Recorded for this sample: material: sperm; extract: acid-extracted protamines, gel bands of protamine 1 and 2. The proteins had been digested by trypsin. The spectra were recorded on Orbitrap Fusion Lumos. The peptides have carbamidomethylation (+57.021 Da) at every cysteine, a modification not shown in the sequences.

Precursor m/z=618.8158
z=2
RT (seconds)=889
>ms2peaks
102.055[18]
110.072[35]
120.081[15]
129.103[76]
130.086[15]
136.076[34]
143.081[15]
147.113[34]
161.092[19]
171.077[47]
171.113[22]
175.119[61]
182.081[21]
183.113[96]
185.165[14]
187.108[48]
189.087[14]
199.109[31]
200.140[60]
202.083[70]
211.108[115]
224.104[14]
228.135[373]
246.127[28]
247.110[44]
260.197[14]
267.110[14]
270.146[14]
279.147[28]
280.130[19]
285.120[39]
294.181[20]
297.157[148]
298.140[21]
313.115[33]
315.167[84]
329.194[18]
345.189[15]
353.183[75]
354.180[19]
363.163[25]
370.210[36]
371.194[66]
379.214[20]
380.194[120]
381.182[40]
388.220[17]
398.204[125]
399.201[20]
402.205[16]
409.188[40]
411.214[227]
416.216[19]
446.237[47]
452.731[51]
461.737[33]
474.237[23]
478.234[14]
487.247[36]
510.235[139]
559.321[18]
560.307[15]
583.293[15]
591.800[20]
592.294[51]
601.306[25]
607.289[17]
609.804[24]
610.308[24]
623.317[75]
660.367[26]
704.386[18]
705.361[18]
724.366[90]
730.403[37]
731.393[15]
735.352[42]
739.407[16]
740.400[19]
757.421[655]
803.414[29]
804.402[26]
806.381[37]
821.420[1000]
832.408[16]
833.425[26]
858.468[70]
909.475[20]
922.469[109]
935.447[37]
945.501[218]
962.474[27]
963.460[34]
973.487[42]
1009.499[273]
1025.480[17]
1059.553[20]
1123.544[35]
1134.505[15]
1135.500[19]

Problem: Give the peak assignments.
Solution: 175.119 y1, 409.188 y3, 510.235 y4, 623.317 y5, 724.366 y6, 821.420 y7, 411.214 y7++, 922.469 y8, 461.737 y8++, 1009.499 y9, 1123.544 y10, 228.135 b2, 315.167 b3, 416.216 b4, 345.189 y3-CH4SO, 446.237 y4-CH4SO, 559.321 y5-CH4SO, 660.367 y6-CH4SO, 757.421 y7-CH4SO, 803.414 y7-H2O, 379.214 y7-CH4SO++, 402.205 y7-H2O++, 858.468 y8-CH4SO, 452.731 y8-H2O++, 945.501 y9-CH4SO, 211.108 b2-NH3, 297.157 b3-H2O, 298.140 b3-NH3, 398.204 b4-H2O, 200.140 a2, 388.220 a4, 610.308 prec-NH3++, 161.092 int. ST-CO, 171.077 int. ST-H2O, 171.113 int. TP-CO, 189.087 int. ST, 199.109 int. TP, 202.083 int. NS

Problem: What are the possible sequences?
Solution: LNSTPTITSM[Oxidation]R
Confidence: very high

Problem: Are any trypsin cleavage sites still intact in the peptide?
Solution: None were missed.

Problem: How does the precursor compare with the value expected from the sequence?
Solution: Theoretical m/z = 618.8163, thus error = -0.8 ppm.

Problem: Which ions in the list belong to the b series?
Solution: b2, b3 and b4.

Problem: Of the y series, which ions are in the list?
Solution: y1, y3, y4, y5, y6, y7, y8, y9 and y10.